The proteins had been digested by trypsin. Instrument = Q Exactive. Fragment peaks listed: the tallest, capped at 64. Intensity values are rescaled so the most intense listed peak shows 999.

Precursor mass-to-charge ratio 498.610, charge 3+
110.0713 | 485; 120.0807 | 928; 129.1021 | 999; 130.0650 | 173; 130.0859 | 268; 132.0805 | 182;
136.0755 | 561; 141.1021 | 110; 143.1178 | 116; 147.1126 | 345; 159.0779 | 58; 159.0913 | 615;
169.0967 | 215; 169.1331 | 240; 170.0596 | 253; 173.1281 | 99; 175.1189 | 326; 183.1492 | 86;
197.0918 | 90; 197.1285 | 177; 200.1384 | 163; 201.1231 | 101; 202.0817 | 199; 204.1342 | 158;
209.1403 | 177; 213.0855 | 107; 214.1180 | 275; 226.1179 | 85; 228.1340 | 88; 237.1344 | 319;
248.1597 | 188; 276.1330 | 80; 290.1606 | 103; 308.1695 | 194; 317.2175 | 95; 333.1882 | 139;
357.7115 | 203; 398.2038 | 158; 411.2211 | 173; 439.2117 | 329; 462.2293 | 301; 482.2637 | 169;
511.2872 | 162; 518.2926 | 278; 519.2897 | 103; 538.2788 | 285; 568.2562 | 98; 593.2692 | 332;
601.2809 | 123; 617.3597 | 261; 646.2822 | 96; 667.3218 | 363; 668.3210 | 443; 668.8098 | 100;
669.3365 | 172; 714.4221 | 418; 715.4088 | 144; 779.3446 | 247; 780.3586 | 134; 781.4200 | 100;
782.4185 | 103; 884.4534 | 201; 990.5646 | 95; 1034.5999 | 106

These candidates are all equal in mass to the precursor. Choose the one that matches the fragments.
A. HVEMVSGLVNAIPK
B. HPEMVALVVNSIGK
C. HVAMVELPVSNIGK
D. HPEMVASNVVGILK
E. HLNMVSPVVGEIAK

HVAMVELPVSNIGK (C). The b and y ion matches total 2 for A, 5 for B, 11 for C, 1 for D and 1 for E.

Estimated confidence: high
Ion assignments:
147.1126	y1
204.1342	y2
317.2175	y3
518.2926	y5
617.3597	y6
357.7115	y7(2+)
237.1344	b2
308.1695	b3
439.2117	b4
538.2788	b5
667.3218	b6
129.1021	y1-18
130.0859	y1-17
290.1606	b3-18
209.1403	a2
398.2038	internal PVSN
511.2872	internal PVSNI
110.0713	immonium H